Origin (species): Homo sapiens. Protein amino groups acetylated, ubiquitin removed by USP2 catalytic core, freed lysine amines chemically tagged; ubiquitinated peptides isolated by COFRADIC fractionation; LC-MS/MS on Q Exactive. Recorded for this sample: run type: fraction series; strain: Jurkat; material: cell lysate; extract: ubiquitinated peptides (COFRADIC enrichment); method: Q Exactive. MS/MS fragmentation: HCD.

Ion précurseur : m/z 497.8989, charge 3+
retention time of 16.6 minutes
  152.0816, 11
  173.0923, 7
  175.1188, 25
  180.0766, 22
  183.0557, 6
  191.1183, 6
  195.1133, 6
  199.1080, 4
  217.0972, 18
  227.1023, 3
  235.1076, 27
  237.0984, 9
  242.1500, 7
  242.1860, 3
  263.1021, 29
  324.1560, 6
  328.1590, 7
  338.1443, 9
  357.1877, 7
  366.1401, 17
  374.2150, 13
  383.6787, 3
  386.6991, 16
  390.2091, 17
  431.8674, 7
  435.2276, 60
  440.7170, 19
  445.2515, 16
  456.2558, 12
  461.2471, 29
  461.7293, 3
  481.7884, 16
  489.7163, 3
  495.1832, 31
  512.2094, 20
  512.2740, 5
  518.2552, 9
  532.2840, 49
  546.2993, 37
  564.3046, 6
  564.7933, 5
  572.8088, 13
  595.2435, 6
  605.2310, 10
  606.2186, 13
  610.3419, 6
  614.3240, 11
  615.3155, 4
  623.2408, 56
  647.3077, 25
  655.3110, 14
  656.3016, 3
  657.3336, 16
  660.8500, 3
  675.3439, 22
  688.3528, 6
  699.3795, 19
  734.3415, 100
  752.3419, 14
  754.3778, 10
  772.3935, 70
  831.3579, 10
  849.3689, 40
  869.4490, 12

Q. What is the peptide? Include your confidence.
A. (ac)-HGEEQPPETAAQR
Assignment confidence: secure

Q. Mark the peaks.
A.
175.1188: y_1
374.2150: y_3
445.2515: y_4
546.2993: y_5
675.3439: y_6
772.3935: y_7
386.6991: y_7^2
869.4490: y_8
435.2276: y_8^2
180.0766: b_1
237.0984: b_2
366.1401: b_3
495.1832: b_4
623.2408: b_5
357.1877: y_3-NH3
657.3336: y_6-H2O
754.3778: y_7-H2O
605.2310: b_5-H2O
606.2186: b_5-NH3
152.0816: a_1
338.1443: a_3
595.2435: a_5
173.0923: internal TA
195.1133: internal PP
199.1080: internal PE-CO
227.1023: internal PE
324.1560: internal PPE

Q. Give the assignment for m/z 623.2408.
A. Peak m/z 623.2408 -> b_5: the first 5 residues (HGEEQ), charge 1+.